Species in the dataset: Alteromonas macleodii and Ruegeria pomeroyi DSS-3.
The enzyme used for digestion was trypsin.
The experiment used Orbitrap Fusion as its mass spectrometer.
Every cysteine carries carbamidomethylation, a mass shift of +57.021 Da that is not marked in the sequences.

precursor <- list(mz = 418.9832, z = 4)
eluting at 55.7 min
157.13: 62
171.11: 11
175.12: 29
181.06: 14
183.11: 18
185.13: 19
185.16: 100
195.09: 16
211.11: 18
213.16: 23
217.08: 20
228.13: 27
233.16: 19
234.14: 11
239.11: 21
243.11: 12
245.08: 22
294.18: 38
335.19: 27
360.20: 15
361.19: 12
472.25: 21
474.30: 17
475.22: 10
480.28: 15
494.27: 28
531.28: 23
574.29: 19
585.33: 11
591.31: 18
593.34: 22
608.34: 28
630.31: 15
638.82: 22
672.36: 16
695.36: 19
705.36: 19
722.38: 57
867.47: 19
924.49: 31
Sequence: LVALNTHGPGQIHTSK
Certainty: 0.99
Mods: none; Matched intensity: 51%; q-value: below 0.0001; Protein match: TRAP dicarboxylate transporter, DctP subunit (SPO1454, Q5LTG0); Location: 155-170; Residues whose order the peaks leave open: L1-V2, N5-T6, P9-Q11, S15-K16
Fragment assignments: 185.16 (a2), 157.13 (internal AL-CO), 924.49 (y9), 335.19 (y3), 228.13 (internal LN), 213.16 (b2), 531.28 (y10++), 638.82 (y12++), 472.25 (y4), 239.11 (internal TH), 185.13 (internal AL), 867.47 (y8), 695.36 (y13++), 195.09 (internal HG), 630.31 (y12-NH3++), 234.14 (y2), 585.33 (y5), 171.11 (internal VA)